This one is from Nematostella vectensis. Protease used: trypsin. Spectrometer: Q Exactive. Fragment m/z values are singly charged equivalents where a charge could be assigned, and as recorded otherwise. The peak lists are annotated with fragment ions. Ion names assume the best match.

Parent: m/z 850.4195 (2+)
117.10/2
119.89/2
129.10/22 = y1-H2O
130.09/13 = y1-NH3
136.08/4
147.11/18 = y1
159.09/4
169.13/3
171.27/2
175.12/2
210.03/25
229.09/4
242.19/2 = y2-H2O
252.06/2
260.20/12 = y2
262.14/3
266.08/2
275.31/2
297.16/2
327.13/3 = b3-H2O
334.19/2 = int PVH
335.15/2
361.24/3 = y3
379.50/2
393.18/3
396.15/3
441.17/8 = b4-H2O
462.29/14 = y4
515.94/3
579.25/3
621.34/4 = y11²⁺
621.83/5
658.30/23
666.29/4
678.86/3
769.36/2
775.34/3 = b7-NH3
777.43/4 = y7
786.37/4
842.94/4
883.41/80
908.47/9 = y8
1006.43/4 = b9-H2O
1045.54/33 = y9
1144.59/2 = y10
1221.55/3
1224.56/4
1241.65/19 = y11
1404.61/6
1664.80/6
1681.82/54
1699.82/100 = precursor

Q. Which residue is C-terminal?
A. Lysine [K].

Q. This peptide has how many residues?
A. Residues: 15.

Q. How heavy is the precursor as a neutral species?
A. 1698.824 Da, where the mass equals 2 times (m/z − 1.00728).

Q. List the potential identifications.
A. ETNNPVHMTVDTTLK - 0.99

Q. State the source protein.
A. Eukaryotic translation initiation factor 3 subunit F (NEMVEDRAFT_v1g230299, A7SIV6), residues 109 to 123.

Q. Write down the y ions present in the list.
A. y1, y2, y3, y4, y7, y8, y9, y10 and y11.